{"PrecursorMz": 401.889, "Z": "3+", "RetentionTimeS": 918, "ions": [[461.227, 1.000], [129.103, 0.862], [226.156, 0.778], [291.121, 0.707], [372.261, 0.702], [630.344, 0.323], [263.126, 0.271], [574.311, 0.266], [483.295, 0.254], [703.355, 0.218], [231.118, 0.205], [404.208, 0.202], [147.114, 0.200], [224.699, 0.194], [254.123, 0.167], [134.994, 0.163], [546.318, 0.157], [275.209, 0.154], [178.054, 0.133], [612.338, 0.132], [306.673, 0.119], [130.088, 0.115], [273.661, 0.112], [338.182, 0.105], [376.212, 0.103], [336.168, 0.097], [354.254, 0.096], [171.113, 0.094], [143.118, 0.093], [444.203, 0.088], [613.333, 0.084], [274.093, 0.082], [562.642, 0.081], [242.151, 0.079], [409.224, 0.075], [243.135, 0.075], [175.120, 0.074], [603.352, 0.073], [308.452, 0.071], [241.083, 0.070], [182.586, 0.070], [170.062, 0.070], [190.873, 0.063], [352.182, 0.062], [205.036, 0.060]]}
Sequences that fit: {"HH(+15.99)LGLEEPKK": "weak, 40%", "H(+15.99)HLGLEEPKK": "very weak, 35%"}
What each peak is (best match): 129.103 y(1)-H2O, 130.088 y(1)-NH3, 143.118 LG-CO internal, 147.114 y(1), 171.113 LG internal, 226.156 PK internal, 231.118 b(4)^2+, 242.151 y(4)-H2O^2+, 243.135 LE internal, 263.126 a(2), 275.209 y(2), 291.121 b(2), 306.673 y(5)-H2O^2+, 352.182 b(6)^2+, 354.254 y(3)-H2O, 372.261 y(3), 376.212 a(3), 404.208 b(3), 461.227 b(4), 483.295 y(4)-H2O, 546.318 a(5), 574.311 b(5), 612.338 y(5)-H2O, 630.344 y(5), 703.355 b(6)

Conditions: Sample organism: Homo sapiens. Sample details: material: conditioned medium; extract: GFP-trap immunoprecipitation after DTBP cross-linking. Digestion was done with trypsin. Run on Q Exactive HF, fragmented with HCD.